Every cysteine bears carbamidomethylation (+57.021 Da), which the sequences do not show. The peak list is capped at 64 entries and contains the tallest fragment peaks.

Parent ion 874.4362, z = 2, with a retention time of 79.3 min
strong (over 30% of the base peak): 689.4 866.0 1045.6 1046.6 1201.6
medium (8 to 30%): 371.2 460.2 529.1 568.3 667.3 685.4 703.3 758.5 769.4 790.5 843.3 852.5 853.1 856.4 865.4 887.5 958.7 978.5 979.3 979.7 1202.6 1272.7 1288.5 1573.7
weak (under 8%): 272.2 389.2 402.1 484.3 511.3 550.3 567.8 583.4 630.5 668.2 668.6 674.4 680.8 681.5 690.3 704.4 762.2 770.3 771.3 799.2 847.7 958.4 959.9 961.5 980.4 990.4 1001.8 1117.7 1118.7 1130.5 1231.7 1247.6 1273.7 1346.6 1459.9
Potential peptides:
#1 TGESTAGVSAEQAVAELK, probability 0.99
Modified residues: none
Molecular formula: C72H122N20O30
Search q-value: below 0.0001
Observed mass: 1746.858 Da
Order not shown by the fragments: T1-T5, G7-V8, A13-V14, E16-K18
What each peak is: 371.2 [y3-H2O] | 389.2 [y3] | 460.2 [y4] | 529.1 [b6-H2O] | 630.5 [y6] | 685.4 [b8-H2O] | 703.3 [b8] | 704.4 [b8 iso1] | 758.5 [y7] | 790.5 [b9] | 843.3 [b10-H2O] | 865.4 [p-H2O++] | 887.5 [y8] | 958.7 [y9] | 959.9 [y9 iso1] | 990.4 [b11] | 1045.6 [y10] | 1046.6 [y10 iso1] | 1201.6 [y12] | 1202.6 [y12 iso1] | 1272.7 [y13] | 1273.7 [y13 iso1] | 1288.5 [b14] | 1573.7 [a17]

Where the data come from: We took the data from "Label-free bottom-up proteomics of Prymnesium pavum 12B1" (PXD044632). This sample is of Prymnesium parvum origin. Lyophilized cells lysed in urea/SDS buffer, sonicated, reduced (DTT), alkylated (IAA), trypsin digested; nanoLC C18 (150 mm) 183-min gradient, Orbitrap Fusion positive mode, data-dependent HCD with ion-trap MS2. The sample: strain: 12B1; material: lyophilized cell pellet; extract: tryptic peptides (urea/SDS lysate). The sample was digested using trypsin. Acquisition: CID on Orbitrap Fusion. MS2 resolution: low (0.5 m/z tolerance).